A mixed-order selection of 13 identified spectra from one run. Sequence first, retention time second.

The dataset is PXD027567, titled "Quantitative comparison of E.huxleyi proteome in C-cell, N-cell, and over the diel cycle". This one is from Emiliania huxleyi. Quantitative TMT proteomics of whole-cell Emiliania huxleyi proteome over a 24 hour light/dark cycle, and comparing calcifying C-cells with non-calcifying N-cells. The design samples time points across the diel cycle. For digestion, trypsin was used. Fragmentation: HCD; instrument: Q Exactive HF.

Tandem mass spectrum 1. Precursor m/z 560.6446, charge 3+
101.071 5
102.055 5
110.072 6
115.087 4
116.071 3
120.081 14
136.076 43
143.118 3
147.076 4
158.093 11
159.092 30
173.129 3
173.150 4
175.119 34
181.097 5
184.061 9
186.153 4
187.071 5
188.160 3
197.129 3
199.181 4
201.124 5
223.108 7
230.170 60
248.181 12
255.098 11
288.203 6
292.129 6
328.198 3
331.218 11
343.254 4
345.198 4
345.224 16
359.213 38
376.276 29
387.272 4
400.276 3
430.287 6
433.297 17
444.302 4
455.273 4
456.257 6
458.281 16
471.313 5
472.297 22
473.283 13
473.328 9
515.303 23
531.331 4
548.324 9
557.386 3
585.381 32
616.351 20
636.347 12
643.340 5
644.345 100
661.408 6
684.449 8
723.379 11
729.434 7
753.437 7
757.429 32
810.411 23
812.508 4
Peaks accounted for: 101.071 (imm(Q)), 102.055 (imm(E)), 136.076 (imm(Y)), 158.093 (y1-NH3), 173.129 (internal IS-CO), 175.119 (y1), 187.071 (internal GE), 201.124 (internal IS), 230.170 (tag ion), 288.203 (y2), 292.129 (internal YQ), 328.198 (y3-NH3), 331.218 (a1), 345.224 (y3), 359.213 (b1), 430.287 (a2), 455.273 (y4-H2O), 456.257 (y4-NH3), 458.281 (b2), 473.283 (y4), 515.303 (b3), 616.351 (a4), 636.347 (y5), 644.345 (b4), 723.379 (y6), 729.434 (a5), 757.429 (b5), 810.411 (y7)
ID: (+229.16)-EVGELISSYQGLR
Assignment confidence: 99%
Eluted at 170.0 min

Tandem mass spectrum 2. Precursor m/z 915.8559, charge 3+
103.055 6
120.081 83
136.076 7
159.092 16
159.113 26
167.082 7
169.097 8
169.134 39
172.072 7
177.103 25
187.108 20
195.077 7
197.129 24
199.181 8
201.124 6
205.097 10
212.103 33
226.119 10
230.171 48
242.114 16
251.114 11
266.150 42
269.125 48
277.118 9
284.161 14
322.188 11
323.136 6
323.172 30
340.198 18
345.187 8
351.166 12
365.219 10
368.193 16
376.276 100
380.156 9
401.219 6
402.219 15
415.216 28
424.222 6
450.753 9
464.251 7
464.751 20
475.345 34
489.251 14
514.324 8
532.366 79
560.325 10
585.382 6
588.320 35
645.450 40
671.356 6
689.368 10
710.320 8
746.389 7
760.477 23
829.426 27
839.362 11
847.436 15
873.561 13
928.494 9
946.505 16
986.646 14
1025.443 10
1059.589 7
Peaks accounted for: 120.081 (imm(F)), 159.113 (internal SV-CO), 169.097 (internal SV-H2O), 172.072 (internal NG), 177.103 (internal GF-CO), 187.108 (internal SV), 201.124 (internal VT), 205.097 (internal GF), 212.103 (internal PN), 230.171 (tag ion), 269.125 (internal PNG), 277.118 (internal FE), 368.193 (internal PNGV), 376.276 (y1), 402.219 (b2), 475.345 (y2), 489.251 (b3), 532.366 (y3), 560.325 (a4), 588.320 (b4), 645.450 (y4), 671.356 (b5-H2O), 689.368 (b5), 746.389 (b6), 760.477 (y5), 829.426 (b7-H2O), 847.436 (b7), 873.561 (y6), 928.494 (b8-H2O), 946.505 (b8), 986.646 (y7), 1059.589 (b9)
ID: (+229.16)-GDSVTGTVLGFEPNGVLIDIGVK(+229.16)
Assignment confidence: 99%
Eluted at 232.5 min

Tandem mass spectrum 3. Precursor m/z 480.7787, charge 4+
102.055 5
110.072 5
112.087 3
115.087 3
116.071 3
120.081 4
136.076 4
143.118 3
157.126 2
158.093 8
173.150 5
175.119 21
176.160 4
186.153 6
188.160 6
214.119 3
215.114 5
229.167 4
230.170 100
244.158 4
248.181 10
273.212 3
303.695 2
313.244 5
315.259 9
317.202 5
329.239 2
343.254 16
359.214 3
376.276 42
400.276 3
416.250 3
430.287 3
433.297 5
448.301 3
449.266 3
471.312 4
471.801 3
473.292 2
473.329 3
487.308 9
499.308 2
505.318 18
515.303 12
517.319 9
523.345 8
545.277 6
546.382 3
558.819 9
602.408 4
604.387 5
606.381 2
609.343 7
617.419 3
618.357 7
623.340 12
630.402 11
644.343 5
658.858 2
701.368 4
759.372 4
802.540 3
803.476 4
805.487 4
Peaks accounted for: 102.055 (imm(E)), 230.170 (tag ion), 244.158 (y2-H2O(2+)), 315.259 (a1), 343.254 (b1), 376.276 (y1), 400.276 (b2), 487.308 (a3), 505.318 (y2), 515.303 (b3), 558.819 (b6(2+)), 604.387 (y3), 623.340 (b7(2+)), 644.343 (b4), 658.858 (b8(2+)), 759.372 (b5)
ID: (+229.16)-IGDEDK(+229.16)EAVEK(+229.16)
Assignment confidence: 99%
Eluted at 79.9 min

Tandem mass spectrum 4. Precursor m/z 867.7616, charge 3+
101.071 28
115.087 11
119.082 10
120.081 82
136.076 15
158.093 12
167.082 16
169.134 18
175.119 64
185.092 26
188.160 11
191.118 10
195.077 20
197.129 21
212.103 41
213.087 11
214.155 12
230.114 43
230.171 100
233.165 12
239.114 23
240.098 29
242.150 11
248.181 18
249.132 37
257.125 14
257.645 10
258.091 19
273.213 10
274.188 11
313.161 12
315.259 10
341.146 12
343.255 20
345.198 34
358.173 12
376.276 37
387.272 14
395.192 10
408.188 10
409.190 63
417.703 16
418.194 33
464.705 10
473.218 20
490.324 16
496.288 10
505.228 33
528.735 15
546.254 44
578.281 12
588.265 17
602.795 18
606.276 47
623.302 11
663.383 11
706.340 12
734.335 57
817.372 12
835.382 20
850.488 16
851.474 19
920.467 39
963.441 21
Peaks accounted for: 101.071 (imm(Q)), 120.081 (imm(F)), 158.093 (y1-NH3), 175.119 (y1), 212.103 (internal AGT-H2O), 230.114 (internal AGT), 230.171 (tag ion), 274.188 (y2), 345.198 (b1), 358.173 (internal QTQ), 387.272 (y3), 505.228 (b2), 578.281 (a3), 588.265 (b3-H2O), 606.276 (b3), 663.383 (y5), 706.340 (a4), 734.335 (b4), 817.372 (b5-H2O), 835.382 (b5), 920.467 (y7), 963.441 (b6)
ID: (+229.16)-DC(+57.02)TQTQQLFAGTTPC(+57.02)FELVR
Assignment confidence: 99%
Eluted at 193.4 min

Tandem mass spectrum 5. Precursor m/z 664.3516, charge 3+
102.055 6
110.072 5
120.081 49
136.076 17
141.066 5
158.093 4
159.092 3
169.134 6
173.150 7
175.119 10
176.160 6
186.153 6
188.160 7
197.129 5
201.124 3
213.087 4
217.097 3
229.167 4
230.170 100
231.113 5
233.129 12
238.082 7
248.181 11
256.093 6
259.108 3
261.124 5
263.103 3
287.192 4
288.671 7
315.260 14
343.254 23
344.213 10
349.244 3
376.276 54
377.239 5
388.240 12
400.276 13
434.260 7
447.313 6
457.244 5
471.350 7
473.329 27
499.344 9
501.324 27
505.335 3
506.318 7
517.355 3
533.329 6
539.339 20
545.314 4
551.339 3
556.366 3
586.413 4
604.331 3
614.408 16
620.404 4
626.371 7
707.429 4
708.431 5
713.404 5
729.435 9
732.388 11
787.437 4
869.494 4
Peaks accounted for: 102.055 (imm(E)), 120.081 (imm(F)), 136.076 (imm(Y)), 230.170 (tag ion), 287.192 (b1), 376.276 (y1), 388.240 (b2), 473.329 (a3), 501.324 (b3), 539.339 (y2), 586.413 (a4), 614.408 (b4), 626.371 (y3), 713.404 (y4), 729.435 (b5), 869.494 (b7-H2O)
ID: (+229.16)-GTLIDGTEFDSSYK(+229.16)
Assignment confidence: 99%
Eluted at 160.7 min

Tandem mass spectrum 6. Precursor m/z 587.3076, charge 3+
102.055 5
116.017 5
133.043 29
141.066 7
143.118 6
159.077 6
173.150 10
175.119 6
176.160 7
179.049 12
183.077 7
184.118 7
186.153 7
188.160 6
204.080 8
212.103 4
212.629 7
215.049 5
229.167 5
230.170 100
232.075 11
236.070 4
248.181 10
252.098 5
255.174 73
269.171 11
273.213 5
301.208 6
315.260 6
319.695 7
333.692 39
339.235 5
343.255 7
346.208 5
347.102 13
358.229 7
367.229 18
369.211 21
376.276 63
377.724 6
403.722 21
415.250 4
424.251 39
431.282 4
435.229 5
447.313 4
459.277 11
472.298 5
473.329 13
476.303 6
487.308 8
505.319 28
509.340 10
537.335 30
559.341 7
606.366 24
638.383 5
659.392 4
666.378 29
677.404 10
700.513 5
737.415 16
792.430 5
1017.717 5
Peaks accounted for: 102.055 (imm(E)), 133.043 (imm(C(cam))), 184.118 (b1(2+)), 204.080 (internal AC(+57.02)-CO), 212.629 (b2(2+)), 230.170 (tag ion), 232.075 (internal AC(+57.02)), 269.171 (b3(2+)), 333.692 (b4(2+)), 339.235 (a1), 347.102 (internal C(+57.02)AD), 367.229 (b1), 369.211 (b5(2+)), 376.276 (y1), 424.251 (b2), 487.308 (y2-H2O), 505.319 (y2), 509.340 (a3), 537.335 (b3), 606.366 (y3), 638.383 (a4), 659.392 (y4-H2O), 666.378 (b4), 677.404 (y4), 737.415 (b5), 792.430 (y5)
ID: (+229.16)-HGIEAC(+57.02)ADATEK(+229.16)
Assignment confidence: 99%
Eluted at 36.7 min

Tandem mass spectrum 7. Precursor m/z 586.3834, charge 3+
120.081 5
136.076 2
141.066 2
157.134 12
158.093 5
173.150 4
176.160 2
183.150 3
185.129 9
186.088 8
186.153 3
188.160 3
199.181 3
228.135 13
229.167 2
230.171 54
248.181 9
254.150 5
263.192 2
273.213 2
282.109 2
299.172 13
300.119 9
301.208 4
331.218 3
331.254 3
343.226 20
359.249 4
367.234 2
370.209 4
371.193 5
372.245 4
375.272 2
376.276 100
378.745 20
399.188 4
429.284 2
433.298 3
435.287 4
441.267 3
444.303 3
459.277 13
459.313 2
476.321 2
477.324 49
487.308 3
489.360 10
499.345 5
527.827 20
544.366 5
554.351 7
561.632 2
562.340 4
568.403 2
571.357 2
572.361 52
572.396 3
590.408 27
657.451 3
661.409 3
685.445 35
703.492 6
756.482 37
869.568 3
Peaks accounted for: 157.134 (internal IA-CO), 158.093 (internal NA-CO), 185.129 (internal IA), 186.088 (internal NA), 228.135 (internal LN), 230.171 (tag ion), 273.213 (a1), 299.172 (internal ALN), 301.208 (b1), 359.249 (y1-NH3), 370.209 (internal ALNA), 372.245 (b2), 376.276 (y1), 441.267 (b3-H2O), 459.277 (b3), 459.313 (y2-H2O), 477.324 (y2), 544.366 (a4), 554.351 (b4-H2O), 572.361 (b4), 572.396 (y3-H2O), 590.408 (y3), 657.451 (a5), 685.445 (b5), 703.492 (y4), 756.482 (b6), 869.568 (b7)
ID: (+229.16)-AASLIALNALLTK(+229.16)
Assignment confidence: 99%
Eluted at 227.2 min

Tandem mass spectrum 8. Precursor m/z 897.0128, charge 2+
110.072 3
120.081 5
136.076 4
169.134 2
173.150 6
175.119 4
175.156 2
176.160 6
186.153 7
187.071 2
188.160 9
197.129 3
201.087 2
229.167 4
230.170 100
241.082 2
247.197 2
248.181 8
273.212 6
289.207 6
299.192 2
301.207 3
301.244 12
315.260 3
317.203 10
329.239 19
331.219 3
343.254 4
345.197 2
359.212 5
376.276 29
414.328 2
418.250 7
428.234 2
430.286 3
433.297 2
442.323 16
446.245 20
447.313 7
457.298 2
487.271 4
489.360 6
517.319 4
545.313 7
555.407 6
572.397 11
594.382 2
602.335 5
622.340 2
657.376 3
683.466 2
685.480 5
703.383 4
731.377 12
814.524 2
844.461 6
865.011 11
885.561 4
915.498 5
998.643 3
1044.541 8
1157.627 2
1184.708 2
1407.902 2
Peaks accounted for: 230.170 (tag ion), 289.207 (a1), 317.203 (b1), 376.276 (y1), 418.250 (a2), 428.234 (b2-H2O), 446.245 (b2), 489.360 (y2), 517.319 (a3), 545.313 (b3), 572.397 (y3-CH4SO), 602.335 (b4), 685.480 (y4-CH4SO), 703.383 (a5), 731.377 (b5), 814.524 (y5-CH4SO), 844.461 (b6), 865.011 (precursor-CH4SO(2+)), 885.561 (y6-CH4SO), 915.498 (b7), 998.643 (y7-CH4SO), 1044.541 (b8), 1157.627 (b9), 1184.708 (y9-CH4SO)
ID: (+229.16)-SEVGEIAEIM(+15.99)LK(+229.16)
Assignment confidence: 99%
Eluted at 172.0 min

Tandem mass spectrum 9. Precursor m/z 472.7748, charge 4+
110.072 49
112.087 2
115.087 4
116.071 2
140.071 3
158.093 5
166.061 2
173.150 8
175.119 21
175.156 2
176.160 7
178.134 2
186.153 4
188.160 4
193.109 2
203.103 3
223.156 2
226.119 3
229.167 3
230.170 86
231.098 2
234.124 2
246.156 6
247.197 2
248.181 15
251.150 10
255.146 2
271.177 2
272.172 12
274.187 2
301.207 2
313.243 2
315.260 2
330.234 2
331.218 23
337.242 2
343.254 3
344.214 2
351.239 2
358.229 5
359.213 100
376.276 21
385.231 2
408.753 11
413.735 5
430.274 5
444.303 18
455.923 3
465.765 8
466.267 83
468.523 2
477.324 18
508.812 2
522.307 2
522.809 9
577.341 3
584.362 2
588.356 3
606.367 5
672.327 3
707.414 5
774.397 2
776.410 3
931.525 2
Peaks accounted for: 110.072 (imm(H)), 230.170 (tag ion), 344.214 (b1), 351.239 (b2(2+)), 376.276 (y1), 408.753 (b3(2+)), 413.735 (y5-H2O(2+)), 466.267 (b4(2+)), 477.324 (y2), 522.809 (b5(2+)), 588.356 (y3-H2O), 606.367 (y3), 707.414 (y4), 931.525 (b4)
ID: (+229.16)-NK(+229.16)DDLHTETK(+229.16)
Assignment confidence: 99%
Eluted at 31.6 min

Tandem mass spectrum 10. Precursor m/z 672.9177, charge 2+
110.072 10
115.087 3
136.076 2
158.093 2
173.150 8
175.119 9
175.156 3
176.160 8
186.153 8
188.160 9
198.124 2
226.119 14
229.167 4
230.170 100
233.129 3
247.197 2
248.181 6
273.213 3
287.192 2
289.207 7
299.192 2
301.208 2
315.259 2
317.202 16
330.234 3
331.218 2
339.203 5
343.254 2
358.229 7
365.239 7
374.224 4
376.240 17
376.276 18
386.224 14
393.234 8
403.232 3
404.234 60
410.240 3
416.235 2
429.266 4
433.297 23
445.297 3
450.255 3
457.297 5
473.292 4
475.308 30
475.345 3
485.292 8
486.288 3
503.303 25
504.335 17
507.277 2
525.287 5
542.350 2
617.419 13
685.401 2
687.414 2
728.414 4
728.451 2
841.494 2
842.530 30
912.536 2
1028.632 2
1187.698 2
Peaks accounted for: 198.124 (internal PQ-CO), 226.119 (internal PQ), 230.170 (tag ion), 289.207 (a1), 317.202 (b1), 339.203 (internal PQL), 376.240 (a2), 376.276 (y1), 386.224 (b2-H2O), 404.234 (b2), 410.240 (internal PQLA), 433.297 (y2), 475.308 (a3), 485.292 (b3-H2O), 503.303 (b3), 504.335 (y3), 617.419 (y4), 728.414 (b5), 728.451 (y5-NH3), 841.494 (b6), 842.530 (y6), 912.536 (b7), 1028.632 (y8)
ID: (+229.16)-SSVPQLAGK(+229.16)
Assignment confidence: 99%
Eluted at 82.0 min

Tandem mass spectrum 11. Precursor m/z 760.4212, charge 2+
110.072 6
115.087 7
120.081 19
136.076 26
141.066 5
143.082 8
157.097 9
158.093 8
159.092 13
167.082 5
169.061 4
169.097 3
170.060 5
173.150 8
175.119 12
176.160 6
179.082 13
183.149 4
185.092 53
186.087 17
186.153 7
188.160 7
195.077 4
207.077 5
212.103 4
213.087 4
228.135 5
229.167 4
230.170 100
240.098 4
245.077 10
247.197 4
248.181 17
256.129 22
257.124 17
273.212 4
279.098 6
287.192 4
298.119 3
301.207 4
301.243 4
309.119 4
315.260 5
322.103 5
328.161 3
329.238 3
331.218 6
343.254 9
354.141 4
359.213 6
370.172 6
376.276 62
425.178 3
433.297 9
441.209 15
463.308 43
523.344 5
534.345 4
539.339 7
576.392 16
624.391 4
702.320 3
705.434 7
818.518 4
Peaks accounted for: 120.081 (imm(F)), 157.097 (a2), 167.082 (b2-H2O), 185.092 (b2), 228.135 (a3), 230.170 (tag ion), 256.129 (b3), 257.124 (internal AAN), 328.161 (internal AANA), 370.172 (b4), 376.276 (y1), 441.209 (b5), 463.308 (y2), 576.392 (y3), 702.320 (b7), 705.434 (y4), 818.518 (y5)
ID: (+42.01)-AAANANFLEISK(+229.16)
Assignment confidence: 99%
Eluted at 180.8 min

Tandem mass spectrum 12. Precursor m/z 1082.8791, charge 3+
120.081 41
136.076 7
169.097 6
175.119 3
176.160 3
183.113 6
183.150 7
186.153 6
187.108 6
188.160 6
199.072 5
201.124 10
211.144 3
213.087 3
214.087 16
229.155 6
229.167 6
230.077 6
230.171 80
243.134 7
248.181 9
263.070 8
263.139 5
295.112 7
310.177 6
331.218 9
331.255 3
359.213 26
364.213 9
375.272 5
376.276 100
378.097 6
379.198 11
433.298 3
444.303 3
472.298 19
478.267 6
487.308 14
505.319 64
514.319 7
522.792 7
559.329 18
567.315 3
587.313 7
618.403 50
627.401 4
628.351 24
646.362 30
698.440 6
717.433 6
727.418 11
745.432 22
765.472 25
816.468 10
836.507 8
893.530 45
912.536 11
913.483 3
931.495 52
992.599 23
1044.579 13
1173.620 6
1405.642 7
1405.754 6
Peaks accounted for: 120.081 (imm(F)), 169.097 (internal SV-H2O), 183.113 (internal LS-H2O), 187.108 (internal SV), 201.124 (internal LS), 230.077 (internal DN), 230.171 (tag ion), 243.134 (internal LE), 263.070 (internal M(+15.99)D), 295.112 (internal FM(+15.99)), 331.218 (a1), 359.213 (b1), 376.276 (y1), 378.097 (internal M(+15.99)DD), 444.303 (a2), 472.298 (b2), 487.308 (y2-H2O), 505.319 (y2), 559.329 (b3), 618.403 (y3), 628.351 (b4-H2O), 646.362 (b4), 717.433 (a5), 727.418 (b5-H2O), 745.432 (b5), 765.472 (y4), 816.468 (b6), 836.507 (y5), 893.530 (y6), 913.483 (b7-H2O), 931.495 (b7), 992.599 (y7), 1044.579 (b8), 1173.620 (b9)
ID: (+229.16)-ELSSVADLEAFM(+15.99)DDNDASVVGAFLEK(+229.16)
Assignment confidence: 99%
Eluted at 236.3 min

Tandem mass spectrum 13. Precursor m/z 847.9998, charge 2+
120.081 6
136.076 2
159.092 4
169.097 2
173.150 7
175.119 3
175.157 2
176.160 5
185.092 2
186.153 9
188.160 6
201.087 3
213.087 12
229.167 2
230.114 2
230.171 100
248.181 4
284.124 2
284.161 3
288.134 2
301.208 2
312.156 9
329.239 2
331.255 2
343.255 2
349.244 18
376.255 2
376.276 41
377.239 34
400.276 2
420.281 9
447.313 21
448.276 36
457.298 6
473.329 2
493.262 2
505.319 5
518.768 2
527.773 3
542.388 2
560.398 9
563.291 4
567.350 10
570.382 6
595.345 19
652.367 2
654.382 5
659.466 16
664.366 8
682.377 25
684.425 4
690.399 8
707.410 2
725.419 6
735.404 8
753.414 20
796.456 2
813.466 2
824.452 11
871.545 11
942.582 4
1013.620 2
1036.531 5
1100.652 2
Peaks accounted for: 120.081 (imm(F)), 169.097 (internal AP), 185.092 (internal PD-CO), 213.087 (internal PD), 230.114 (internal SAA), 230.171 (tag ion), 284.124 (internal APD), 312.156 (internal PDV), 349.244 (a1), 376.276 (y1), 377.239 (b1), 420.281 (a2), 447.313 (y2), 448.276 (b2), 542.388 (y3-H2O), 560.398 (y3), 567.350 (a3), 595.345 (b3), 654.382 (a4), 659.466 (y4), 664.366 (b4-H2O), 682.377 (b4), 725.419 (a5), 735.404 (b5-H2O), 753.414 (b5), 796.456 (a6), 824.452 (b6), 871.545 (y6), 942.582 (y7), 1013.620 (y8), 1036.531 (b8), 1100.652 (y9)
ID: (+229.16)-FAFSAAPDVLAK(+229.16)
Assignment confidence: 99%
Eluted at 194.2 min